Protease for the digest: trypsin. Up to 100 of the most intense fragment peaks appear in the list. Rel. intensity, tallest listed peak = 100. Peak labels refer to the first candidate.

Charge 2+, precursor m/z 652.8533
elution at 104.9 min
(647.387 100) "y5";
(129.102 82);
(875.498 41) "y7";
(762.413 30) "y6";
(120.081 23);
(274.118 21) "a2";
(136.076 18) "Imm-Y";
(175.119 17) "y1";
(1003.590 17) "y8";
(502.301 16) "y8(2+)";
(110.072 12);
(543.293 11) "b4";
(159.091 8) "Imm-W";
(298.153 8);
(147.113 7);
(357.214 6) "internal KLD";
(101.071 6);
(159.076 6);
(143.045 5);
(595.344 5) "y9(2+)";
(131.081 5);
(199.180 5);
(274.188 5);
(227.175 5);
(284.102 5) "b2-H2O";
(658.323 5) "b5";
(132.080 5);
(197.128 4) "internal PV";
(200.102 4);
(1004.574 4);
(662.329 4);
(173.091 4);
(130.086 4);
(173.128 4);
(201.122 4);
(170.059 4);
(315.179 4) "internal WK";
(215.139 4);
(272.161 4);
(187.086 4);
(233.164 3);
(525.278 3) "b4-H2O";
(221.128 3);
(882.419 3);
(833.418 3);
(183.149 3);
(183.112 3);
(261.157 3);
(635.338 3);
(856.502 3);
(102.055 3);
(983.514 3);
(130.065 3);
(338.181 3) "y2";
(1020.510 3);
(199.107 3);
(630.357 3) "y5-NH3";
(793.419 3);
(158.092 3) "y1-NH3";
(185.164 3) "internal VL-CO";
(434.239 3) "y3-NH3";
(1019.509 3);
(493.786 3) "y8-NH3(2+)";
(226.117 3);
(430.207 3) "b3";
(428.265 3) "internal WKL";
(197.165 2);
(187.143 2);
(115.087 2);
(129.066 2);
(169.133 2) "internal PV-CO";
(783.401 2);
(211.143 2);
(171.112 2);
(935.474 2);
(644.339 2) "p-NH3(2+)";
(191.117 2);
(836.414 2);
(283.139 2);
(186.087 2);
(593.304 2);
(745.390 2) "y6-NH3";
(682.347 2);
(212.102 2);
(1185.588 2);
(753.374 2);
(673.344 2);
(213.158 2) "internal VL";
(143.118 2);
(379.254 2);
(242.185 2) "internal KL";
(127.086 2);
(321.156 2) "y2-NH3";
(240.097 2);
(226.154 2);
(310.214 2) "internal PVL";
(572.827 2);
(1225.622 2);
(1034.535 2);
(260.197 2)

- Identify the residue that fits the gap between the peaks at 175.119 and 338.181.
  The gap comes to 163.062. The residue that fits is tyrosine (Y), residue mass 163.063.

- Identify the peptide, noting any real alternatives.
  {"DWKLDPVLYR": "very high"}

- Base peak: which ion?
  That peak, m/z 647.387, is y5: the last 5 residues (PVLYR), charge 1+.